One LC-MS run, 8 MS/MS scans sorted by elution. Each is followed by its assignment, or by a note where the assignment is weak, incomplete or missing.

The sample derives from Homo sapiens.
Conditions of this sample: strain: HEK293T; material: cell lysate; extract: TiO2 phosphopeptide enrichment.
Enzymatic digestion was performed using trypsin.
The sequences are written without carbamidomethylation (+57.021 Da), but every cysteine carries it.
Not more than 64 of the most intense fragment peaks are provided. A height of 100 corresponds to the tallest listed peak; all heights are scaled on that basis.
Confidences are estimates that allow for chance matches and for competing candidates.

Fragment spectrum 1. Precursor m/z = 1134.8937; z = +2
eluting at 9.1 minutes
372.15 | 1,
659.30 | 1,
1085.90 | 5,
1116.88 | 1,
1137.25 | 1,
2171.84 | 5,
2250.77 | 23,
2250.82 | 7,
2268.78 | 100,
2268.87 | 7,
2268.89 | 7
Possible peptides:
* ENQS[+79.9663]EGKGSDS[+79.9663]DSEGDNPEK [unlikely, 10%]
* ENQSEGKGS[+79.9663]DS[+79.9663]DSEGDNPEK [unlikely, 10%]
* ENQS[+79.9663]EGKGSDSDS[+79.9663]EGDNPEK [unlikely, 10%]
* ENQSEGKGS[+79.9663]DSDS[+79.9663]EGDNPEK [unlikely, 10%]
* something unlisted [possible, 60%]
Measured neutral mass: 2267.773 Da
Marked peaks, assuming the first:
m/z 659.30: y6
m/z 372.15: b3
m/z 1085.90: parent-H3PO4++
m/z 2268.78: parent

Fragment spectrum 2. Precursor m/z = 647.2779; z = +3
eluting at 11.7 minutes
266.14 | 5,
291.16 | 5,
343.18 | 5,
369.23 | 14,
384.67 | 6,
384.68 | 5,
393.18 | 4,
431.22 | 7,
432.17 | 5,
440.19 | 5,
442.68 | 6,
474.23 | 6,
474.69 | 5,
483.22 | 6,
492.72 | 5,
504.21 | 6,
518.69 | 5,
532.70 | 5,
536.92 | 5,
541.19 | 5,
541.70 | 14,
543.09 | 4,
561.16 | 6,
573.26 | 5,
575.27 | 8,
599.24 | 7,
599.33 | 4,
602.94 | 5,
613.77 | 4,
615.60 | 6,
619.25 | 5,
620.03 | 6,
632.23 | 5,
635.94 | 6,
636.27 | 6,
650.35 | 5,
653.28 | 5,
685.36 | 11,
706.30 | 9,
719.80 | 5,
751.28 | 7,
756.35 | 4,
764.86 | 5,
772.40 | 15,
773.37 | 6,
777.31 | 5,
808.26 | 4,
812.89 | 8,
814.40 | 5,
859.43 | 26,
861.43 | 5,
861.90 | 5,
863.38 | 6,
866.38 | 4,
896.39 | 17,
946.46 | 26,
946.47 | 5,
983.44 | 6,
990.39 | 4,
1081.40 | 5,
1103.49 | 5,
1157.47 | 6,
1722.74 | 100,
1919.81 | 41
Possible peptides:
* RAPS[+79.9663]SGDDQSSSSTQPPR [possible, 45%]
* RAPSS[+79.9663]GDDQSSSSTQPPR [possible, 45%]
Measured neutral mass: 1938.812 Da
Marked peaks, assuming the first:
m/z 369.23: y3
m/z 685.36: y6
m/z 343.18: y6++
m/z 772.40: y7
m/z 859.43: y8
m/z 946.46: y9
m/z 751.28: b7
m/z 1081.40: b10
m/z 541.19: b10++
m/z 384.67: b8-H3PO4++
m/z 896.39: b9-H3PO4
m/z 983.44: b10-H3PO4
m/z 532.70: b10-NH3++
m/z 1157.47: b12-H3PO4
m/z 777.31: b15-H2O++

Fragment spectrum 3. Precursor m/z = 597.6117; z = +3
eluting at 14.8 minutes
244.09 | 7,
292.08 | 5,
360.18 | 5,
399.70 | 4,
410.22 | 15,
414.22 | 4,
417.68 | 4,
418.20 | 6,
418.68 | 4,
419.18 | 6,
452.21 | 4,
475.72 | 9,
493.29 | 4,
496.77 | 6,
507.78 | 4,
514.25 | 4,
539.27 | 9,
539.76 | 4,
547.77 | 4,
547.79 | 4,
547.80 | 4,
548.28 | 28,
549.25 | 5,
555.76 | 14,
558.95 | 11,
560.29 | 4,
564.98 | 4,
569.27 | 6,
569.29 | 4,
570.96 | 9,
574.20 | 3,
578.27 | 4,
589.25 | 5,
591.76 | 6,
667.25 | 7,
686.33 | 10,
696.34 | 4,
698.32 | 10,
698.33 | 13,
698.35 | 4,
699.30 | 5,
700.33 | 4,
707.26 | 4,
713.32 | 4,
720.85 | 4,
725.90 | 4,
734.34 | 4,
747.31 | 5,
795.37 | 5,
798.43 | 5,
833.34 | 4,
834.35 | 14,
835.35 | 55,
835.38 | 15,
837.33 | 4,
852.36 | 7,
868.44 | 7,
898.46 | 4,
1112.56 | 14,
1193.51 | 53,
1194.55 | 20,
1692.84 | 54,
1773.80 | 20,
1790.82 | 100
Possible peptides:
* RPAS[+79.9663]VSSSAAVEHEQR [possible, 55%]
* RPASVS[+79.9663]SSAAVEHEQR [unlikely, 30%]
* something unlisted [unlikely, 15%]
Measured neutral mass: 1789.813 Da
Marked peaks, assuming the first:
m/z 569.27: y4
m/z 698.32: y5
m/z 868.44: y7
m/z 852.36: b8
m/z 493.29: b5-H3PO4
m/z 747.31: b7-H2O
m/z 834.35: b8-H2O
m/z 835.35: b8-NH3
m/z 417.68: b8-H2O++
m/z 1790.82: parent

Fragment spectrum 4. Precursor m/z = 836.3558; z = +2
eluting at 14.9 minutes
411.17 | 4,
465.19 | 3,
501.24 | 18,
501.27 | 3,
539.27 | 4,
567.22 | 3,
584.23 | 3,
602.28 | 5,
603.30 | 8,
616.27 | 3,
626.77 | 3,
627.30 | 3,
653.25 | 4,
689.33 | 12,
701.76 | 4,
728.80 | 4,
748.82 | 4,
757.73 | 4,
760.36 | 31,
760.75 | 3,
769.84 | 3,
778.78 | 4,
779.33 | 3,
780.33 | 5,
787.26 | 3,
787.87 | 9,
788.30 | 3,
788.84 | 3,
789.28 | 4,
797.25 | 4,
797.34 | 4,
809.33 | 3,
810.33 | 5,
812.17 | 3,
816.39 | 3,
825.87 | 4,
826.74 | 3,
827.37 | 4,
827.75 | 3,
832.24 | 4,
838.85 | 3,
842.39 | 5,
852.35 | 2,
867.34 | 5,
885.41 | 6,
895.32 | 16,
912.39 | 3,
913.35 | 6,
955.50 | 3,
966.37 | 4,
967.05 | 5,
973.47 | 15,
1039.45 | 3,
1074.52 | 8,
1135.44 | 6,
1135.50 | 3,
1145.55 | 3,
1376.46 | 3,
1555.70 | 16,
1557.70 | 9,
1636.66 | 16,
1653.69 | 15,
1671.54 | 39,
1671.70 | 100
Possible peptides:
* QSSGS[+79.9663]ATNVASTPDNR [likely, 70%]
* QSS[+79.9663]GSATNVASTPDNR [unlikely, 20%]
Measured neutral mass: 1670.697 Da
Marked peaks, assuming the first:
m/z 501.24: y4
m/z 602.28: y5
m/z 689.33: y6
m/z 760.36: y7
m/z 973.47: y9
m/z 1074.52: y10
m/z 1145.55: y11
m/z 728.80: y14++
m/z 842.39: y8-NH3
m/z 895.32: b9-NH3
m/z 885.41: b10-H3PO4
m/z 1671.70: parent

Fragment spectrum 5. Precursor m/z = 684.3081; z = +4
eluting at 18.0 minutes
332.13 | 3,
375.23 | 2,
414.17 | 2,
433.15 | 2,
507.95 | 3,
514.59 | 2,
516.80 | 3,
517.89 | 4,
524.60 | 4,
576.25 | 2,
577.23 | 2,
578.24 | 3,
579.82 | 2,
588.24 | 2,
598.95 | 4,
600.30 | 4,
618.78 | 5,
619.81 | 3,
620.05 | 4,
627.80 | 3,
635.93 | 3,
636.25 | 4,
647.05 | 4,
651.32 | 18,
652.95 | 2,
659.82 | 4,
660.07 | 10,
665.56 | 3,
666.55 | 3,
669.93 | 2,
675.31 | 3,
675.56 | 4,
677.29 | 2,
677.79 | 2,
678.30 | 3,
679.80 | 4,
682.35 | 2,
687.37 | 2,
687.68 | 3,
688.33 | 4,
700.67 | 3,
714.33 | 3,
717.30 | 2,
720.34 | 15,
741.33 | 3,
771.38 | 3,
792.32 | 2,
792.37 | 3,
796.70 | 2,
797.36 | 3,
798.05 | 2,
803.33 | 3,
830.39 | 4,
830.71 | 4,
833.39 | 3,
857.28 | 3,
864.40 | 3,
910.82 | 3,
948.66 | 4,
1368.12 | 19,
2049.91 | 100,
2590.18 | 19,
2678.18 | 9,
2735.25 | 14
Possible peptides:
* GSTTNDPPKQS[+79.9663]PGSTS[+79.9663]PKPPHTLSR [possible, 45%]
* GS[+79.9663]TTNDPPKQSPGSTS[+79.9663]PKPPHTLSR [unlikely, 20%]
* GSTT[+79.9663]NDPPKQSPGSTS[+79.9663]PKPPHTLSR [unlikely, 10%]
* GST[+79.9663]TNDPPKQSPGSTS[+79.9663]PKPPHTLSR [unlikely, 10%]
* something unlisted [unlikely, 15%]
Measured neutral mass: 2733.203 Da
Marked peaks, assuming the first:
m/z 516.80: y9++
m/z 600.30: y10++
m/z 771.38: y14++
m/z 514.59: y14+++
m/z 720.34: y19+++
m/z 796.70: y21+++
m/z 830.39: y22+++
m/z 2590.18: y23
m/z 588.24: b11-H2O++
m/z 659.82: parent-H3PO4++++
m/z 660.07: parent-H3PO4++++ isotope

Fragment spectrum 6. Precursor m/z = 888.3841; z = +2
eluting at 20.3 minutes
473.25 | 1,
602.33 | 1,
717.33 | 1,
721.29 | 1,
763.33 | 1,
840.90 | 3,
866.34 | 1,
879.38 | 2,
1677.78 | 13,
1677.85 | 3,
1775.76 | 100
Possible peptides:
* TQRSEEY[+79.9663]EAEGQLR [possible, 55%]
* TQRS[+79.9663]EEYEAEGQLR [unlikely, 5%]
* something unlisted [possible, 40%]
Measured neutral mass: 1774.754 Da
Marked peaks, assuming the first:
m/z 602.33: y5
m/z 473.25: b4
m/z 879.38: parent-H2O++
m/z 1775.76: parent

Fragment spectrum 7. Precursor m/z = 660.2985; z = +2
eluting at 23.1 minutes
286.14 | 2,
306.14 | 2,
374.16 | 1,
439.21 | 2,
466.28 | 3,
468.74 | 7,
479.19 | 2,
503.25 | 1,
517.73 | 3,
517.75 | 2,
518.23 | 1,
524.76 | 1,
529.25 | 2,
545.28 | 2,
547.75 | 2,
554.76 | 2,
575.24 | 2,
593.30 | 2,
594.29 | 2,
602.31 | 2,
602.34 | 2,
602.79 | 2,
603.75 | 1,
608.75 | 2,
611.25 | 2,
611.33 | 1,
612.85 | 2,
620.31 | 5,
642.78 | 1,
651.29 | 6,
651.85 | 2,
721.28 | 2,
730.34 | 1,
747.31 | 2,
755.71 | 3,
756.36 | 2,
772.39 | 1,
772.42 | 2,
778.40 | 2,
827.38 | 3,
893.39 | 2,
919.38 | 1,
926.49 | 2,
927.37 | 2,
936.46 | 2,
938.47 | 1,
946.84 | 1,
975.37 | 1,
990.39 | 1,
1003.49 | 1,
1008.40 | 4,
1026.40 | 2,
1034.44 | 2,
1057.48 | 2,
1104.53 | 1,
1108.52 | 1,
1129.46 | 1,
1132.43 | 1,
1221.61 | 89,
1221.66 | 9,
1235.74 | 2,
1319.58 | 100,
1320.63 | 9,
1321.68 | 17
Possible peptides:
* LGDMRNS[+79.9663]ATFK [probable, 85%]
* something unlisted [unlikely, 15%]
Monoisotopic mass: 1318.5741 Da
Matched intensity: 41%
Measured neutral mass: 1318.582 Da
Stretches of unproven order: M4-R5, N6-T9, F10-K11
Marked peaks:
m/z 747.31: y6
m/z 374.16: y6++
m/z 1034.44: y8
m/z 517.73: y8++
m/z 575.24: y9++
m/z 603.75: y10++
m/z 286.14: b3
m/z 1026.40: b9
m/z 936.46: y8-H3PO4
m/z 468.74: y8-H3PO4++
m/z 1108.52: y10-H3PO4
m/z 554.76: y10-H3PO4++
m/z 827.38: b8-H3PO4
m/z 1008.40: b9-H2O
m/z 651.29: parent-H2O++
m/z 1319.58: parent

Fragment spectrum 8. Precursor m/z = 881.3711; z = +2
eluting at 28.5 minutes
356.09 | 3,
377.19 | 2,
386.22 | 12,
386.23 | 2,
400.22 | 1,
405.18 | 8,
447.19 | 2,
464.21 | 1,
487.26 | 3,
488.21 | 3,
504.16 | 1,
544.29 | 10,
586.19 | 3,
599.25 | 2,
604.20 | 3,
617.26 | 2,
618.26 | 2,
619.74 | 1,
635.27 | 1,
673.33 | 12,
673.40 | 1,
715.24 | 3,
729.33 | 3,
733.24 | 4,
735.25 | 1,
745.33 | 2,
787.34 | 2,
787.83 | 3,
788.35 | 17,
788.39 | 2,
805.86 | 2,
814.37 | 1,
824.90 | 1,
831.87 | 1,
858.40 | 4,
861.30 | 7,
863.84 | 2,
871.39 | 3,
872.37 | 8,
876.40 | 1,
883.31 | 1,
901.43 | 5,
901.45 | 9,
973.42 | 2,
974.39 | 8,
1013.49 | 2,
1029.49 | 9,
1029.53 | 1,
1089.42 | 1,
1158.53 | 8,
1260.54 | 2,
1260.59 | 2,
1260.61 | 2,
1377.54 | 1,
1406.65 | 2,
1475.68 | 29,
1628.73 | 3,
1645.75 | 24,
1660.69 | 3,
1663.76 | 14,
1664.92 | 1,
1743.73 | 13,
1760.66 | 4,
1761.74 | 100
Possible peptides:
* TSS[+79.9663]FTEQLDEGTPNR [probable, 85%]
* TS[+79.9663]SFTEQLDEGTPNR [unlikely, 10%]
Monoisotopic mass: 1760.7254 Da
Matched intensity: 67%
Measured neutral mass: 1760.728 Da
Stretches of unproven order: F4-T5, P13-R15
Marked peaks, assuming the first:
m/z 386.22: y3
m/z 487.26: y4
m/z 544.29: y5
m/z 673.33: y6
m/z 788.35: y7
m/z 901.43: y8
m/z 1029.49: y9
m/z 1158.53: y10
m/z 1406.65: y12
m/z 787.34: y13++
m/z 1660.69: y14
m/z 356.09: b3
m/z 604.20: b5
m/z 733.24: b6
m/z 861.30: b7
m/z 974.39: b8
m/z 1089.42: b9
m/z 1475.68: y13-H3PO4
m/z 405.18: b4-H3PO4
m/z 586.19: b5-H2O
m/z 635.27: b6-H3PO4
m/z 715.24: b6-H2O
m/z 876.40: b8-H3PO4
m/z 872.37: parent-H2O++
m/z 1761.74: parent